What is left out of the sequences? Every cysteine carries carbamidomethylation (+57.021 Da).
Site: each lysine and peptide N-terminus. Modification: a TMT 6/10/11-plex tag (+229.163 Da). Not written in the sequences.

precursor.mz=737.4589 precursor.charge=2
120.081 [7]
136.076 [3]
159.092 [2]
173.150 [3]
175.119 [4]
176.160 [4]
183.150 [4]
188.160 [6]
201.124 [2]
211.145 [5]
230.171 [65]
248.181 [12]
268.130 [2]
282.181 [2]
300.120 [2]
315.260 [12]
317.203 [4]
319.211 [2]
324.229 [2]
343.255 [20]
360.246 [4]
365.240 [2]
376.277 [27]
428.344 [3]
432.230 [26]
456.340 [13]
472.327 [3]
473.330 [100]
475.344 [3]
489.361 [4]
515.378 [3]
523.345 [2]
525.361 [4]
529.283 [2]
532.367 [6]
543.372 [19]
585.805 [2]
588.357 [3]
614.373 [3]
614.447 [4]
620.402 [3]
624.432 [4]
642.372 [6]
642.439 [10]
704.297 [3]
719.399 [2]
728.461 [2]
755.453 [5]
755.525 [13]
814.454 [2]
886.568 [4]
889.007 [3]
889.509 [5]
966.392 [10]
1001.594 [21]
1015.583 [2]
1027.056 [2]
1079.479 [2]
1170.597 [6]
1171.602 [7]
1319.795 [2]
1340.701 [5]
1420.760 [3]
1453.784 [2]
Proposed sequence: LLSVLMDPK [99%]
Elemental formula: C62[13C]8H122N12[15N]2O17S
Calculated monoisotopic mass: 1472.9042 Da
Error: -0.7 ppm
Explained intensity: 63%
Bonds covered: 8 of 8
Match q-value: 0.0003
From protein: Rho GTPase-activating protein 26 (ARHGAP26, Q9UNA1)
Neutral mass: 1472.903 Da
Order taken from the database: none
Annotated peaks: 376.277 -> y1, 473.330 -> y2, 588.357 -> y3, 719.399 -> y4, 343.255 -> b1, 456.340 -> b2, 543.372 -> b3, 642.439 -> b4, 755.525 -> b5, 886.568 -> b6, 1001.594 -> b7, 525.361 -> b3-H2O, 624.432 -> b4-H2O, 315.260 -> a1, 428.344 -> a2, 515.378 -> a3, 614.447 -> a4, 728.461 -> parent-H2O++, 201.124 -> internal LS, 230.171 -> whole tag

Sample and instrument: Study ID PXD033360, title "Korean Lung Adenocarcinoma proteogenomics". The sample was obtained from Homo sapiens. The peptides come from proteins digested with trypsin. Measured on Q Exactive (HCD).